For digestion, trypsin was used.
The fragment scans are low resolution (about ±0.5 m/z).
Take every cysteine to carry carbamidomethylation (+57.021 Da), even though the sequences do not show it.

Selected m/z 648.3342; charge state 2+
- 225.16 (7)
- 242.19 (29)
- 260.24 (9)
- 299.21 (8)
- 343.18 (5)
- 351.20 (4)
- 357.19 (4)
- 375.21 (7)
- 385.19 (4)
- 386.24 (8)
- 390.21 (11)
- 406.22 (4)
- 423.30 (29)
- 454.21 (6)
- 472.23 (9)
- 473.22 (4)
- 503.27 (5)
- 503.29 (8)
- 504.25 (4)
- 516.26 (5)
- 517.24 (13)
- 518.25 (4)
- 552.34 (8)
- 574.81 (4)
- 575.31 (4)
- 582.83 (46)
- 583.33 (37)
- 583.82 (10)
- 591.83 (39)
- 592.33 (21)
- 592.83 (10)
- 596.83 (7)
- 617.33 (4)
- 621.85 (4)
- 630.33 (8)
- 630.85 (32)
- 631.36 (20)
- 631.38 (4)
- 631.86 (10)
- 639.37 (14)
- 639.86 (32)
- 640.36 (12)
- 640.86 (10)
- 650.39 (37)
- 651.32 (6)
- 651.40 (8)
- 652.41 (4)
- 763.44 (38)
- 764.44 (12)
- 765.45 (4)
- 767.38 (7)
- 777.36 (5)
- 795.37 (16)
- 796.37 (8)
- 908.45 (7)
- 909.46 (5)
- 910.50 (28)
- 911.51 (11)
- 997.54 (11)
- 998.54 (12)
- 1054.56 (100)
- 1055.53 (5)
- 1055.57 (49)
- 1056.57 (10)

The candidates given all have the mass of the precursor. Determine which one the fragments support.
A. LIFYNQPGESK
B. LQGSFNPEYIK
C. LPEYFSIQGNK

Option B, LQGSFNPEYIK. b and y ion matches: 3 for A, 11 for B and 3 for C.

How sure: 99%
Peak labels: {"225.16": "b2-NH3+", "242.19": "b2+", "260.24": "y2+", "299.21": "b3+", "386.24": "b4+", "406.22": "y3-NH3+", "423.30": "y3+", "516.26": "b5-NH3+", "552.34": "y4+", "582.83": "y10-H2O++", "591.83": "y10++", "630.33": "b6-NH3+", "631.36": "y5-H2O+", "639.37": "p-H2O++", "763.44": "y6+", "764.44": "y6+ isotope", "910.50": "y7+", "911.51": "y7+ isotope", "997.54": "y8+", "1054.56": "y9+", "1055.53": "y9+ isotope"}